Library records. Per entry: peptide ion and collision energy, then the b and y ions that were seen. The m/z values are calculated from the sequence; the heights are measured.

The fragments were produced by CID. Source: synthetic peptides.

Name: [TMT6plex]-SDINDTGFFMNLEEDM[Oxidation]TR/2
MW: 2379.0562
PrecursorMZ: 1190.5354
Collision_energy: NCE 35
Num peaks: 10
432.229 27 b2
659.356 9 b4
774.383 100 b5
1079.521 18 b8
1154.482 9 y9
1226.589 9 b9
1357.630 9 b10
1606.688 36 y13
1713.799 9 b13
1957.869 18 b15

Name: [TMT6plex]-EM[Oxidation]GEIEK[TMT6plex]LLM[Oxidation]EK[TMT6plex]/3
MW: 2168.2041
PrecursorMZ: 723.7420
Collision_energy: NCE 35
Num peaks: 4
618.393 1 y6++
692.312 3 b4
702.894 100 b8++
759.436 1 b9++

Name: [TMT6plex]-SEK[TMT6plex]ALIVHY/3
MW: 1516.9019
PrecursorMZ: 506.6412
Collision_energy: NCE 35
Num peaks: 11
319.140 13 y2
402.255 1 b3++
418.208 2 y3
437.774 2 b4++
446.245 42 b2
494.316 17 b5++
536.839 2 y7++
550.858 41 b6++
600.392 100 b7++
601.361 70 y8++
668.921 5 b8++

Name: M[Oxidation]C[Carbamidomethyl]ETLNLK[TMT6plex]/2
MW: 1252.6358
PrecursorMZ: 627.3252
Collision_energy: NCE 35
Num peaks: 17
308.073 22 b2
358.747 4 y4++
376.276 100 y1
409.271 5 y5++
437.116 27 b3
473.792 20 y6++
489.360 38 y2
538.164 24 b4
553.807 5 y7++
603.403 88 y3
651.248 22 b5
716.487 31 y4
765.291 17 b6
817.534 36 y5
878.375 33 b7
946.577 23 y6
1106.608 1 y7

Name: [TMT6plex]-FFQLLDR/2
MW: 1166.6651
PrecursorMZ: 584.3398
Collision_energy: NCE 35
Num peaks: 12
175.119 20 y1
290.146 2 y2
377.239 15 b1
403.230 2 y3
516.314 5 y4
524.307 10 b2
644.373 5 y5
652.366 24 b3
765.450 32 b4
791.441 23 y6
878.534 22 b5
993.561 100 b6

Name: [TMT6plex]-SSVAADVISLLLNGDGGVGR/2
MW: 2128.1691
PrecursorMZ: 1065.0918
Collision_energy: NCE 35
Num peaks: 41
317.202 1 b1
404.234 12 b2
445.252 73 y5
479.259 2 y10++
503.303 16 b3
535.801 3 y11++
560.279 13 y6
574.340 36 b4
579.317 4 y12++
617.300 58 y7
635.859 2 y13++
645.377 10 b5
685.394 11 y14++
731.343 10 y8
742.907 7 y15++
760.404 100 b6
778.426 1 y16++
813.944 2 y17++
844.427 29 y9
859.472 37 b7
863.478 3 y18++
906.994 8 y19++
957.511 14 y10
972.556 44 b8
1070.595 3 y11
1157.627 20 y12
1172.672 12 b10
1270.711 13 y13
1285.756 38 b11
1369.780 40 y14
1398.841 14 b12
1484.807 10 y15
1512.883 13 b13
1555.844 16 y16
1569.905 5 b14
1626.881 9 y17
1684.932 27 b15
1725.949 3 y18
1798.975 5 b17
1898.043 3 b18
1955.065 8 b19

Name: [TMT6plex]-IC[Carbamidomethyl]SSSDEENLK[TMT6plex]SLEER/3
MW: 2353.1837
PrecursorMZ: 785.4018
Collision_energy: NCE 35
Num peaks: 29
304.162 29 y2
343.254 9 b1
433.204 2 y3
503.285 6 b2
546.288 3 y4
552.335 4 y7++
590.317 4 b3
609.356 30 y8++
633.320 10 y5
673.878 32 y9++
677.349 5 b4
764.381 14 b5
839.428 5 y12++
861.443 29 b11++
879.408 55 b6
882.944 4 y13++
926.460 4 y14++
961.501 7 b13++
990.578 5 y6
1006.476 35 y15++
1008.451 18 b7
1026.022 100 b14++
1090.543 56 b15++
1103.662 1 y7
1137.493 10 b8
1217.705 1 y8
1251.536 3 b9
1364.620 2 b10
1475.790 1 y10

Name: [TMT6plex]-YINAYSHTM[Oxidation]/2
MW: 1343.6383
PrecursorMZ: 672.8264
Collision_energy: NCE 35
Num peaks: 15
267.101 11 y2
393.234 6 b1
404.160 9 y3
491.192 9 y4
506.318 4 b2
539.780 31 b7++
590.303 100 b8++
620.361 7 b3
691.398 13 b4
725.292 2 y6
839.335 3 y7
854.461 44 b5
941.493 50 b6
952.419 4 y8
1078.552 18 b7

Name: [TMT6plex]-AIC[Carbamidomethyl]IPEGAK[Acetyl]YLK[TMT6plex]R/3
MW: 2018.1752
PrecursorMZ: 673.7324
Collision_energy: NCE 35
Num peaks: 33
301.207 38 b1
323.234 2 y3++
404.766 6 y4++
414.291 31 b2
489.819 16 y5++
525.337 7 y6++
532.377 6 y2
553.848 93 y7++
574.322 100 b3
606.336 4 b9++
618.369 5 y8++
645.461 16 y3
666.896 47 y9++
687.406 51 b4
723.438 21 y10++
744.410 2 b11++
784.459 2 b5
803.453 62 y11++
808.524 26 y4
859.995 70 y12++
913.501 34 b6
923.039 62 b12++
970.523 6 b7
978.630 5 y5
1041.560 6 b8
1049.667 2 y6
1106.688 7 y7
1211.666 4 b9
1235.731 3 y8
1332.784 32 y9
1374.729 1 b10
1445.868 2 y10
1487.813 1 b11

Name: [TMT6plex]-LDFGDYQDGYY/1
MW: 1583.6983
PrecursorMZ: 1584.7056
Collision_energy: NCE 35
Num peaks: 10
458.281 5 b2
605.350 3 b3
662.371 3 b4
777.398 46 b5
940.461 9 b6
1068.520 15 b7
1127.432 1 y9
1183.547 100 b8
1240.568 12 b9
1403.632 37 b10

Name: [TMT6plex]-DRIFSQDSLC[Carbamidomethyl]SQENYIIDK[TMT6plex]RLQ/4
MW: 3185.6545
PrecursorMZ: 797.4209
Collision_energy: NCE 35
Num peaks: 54
251.153 1 b2++
258.511 3 y4+++
345.197 8 b1
372.243 1 y7+++
381.229 2 b4++
387.263 100 y4++
416.262 6 y3
424.745 1 b5++
444.777 2 y5++
488.774 4 b6++
501.298 6 b2
546.288 50 b7++
557.861 3 y7++
589.804 19 b8++
614.382 2 b3
632.666 8 y13+++
639.393 7 y8++
646.346 22 b9++
670.361 1 y14+++
696.414 17 y9++
699.372 2 y15+++
726.361 28 b10++
737.714 2 y16+++
761.451 37 b4
769.877 4 b11++
773.519 23 y4
824.965 8 y11++
833.906 7 b12++
848.483 2 b5
868.481 17 y12++
888.546 8 y5
896.128 2 y20+++
898.428 12 b13++
924.474 11 b19+++
948.496 31 y13++
955.449 14 b14++
976.541 6 b6
1001.630 11 y6
1014.202 6 b21+++
1036.981 22 b15++
1048.554 77 y15++
1091.568 12 b7
1093.523 14 b16++
1106.068 4 y16++
1114.715 6 y7
1150.065 6 b17++
1178.600 3 b8
1207.578 66 b18++
1213.613 2 y18++
1277.778 2 y8
1291.684 4 b9
1343.689 2 y20++
1391.821 1 y9
1451.715 1 b10

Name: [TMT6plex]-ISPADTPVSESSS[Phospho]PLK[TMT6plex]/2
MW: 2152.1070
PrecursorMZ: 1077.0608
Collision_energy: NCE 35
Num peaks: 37
343.254 13 b1
376.276 49 y1
430.286 15 b2
489.360 12 y2
527.339 2 b3
572.278 5 y8++
586.413 63 y3
598.376 7 b4
621.813 4 y9++
670.339 9 y10++
713.403 100 b5
753.411 6 y4
778.376 6 y12++
813.895 9 y13++
814.451 31 b6
840.443 7 y5
862.421 12 y14++
905.937 16 y15++
911.504 16 b7
927.475 19 y6
1010.572 70 b8
1056.518 50 y7
1097.604 7 b9
1143.550 17 y8
1226.647 16 b10
1242.618 10 y9
1313.679 10 b11
1339.671 9 y10
1400.711 3 b12
1440.719 25 y11
1555.745 2 y12
1567.709 5 b13
1626.782 3 y13
1664.762 1 b14
1723.835 9 y14
1777.846 9 b15
1810.867 5 y15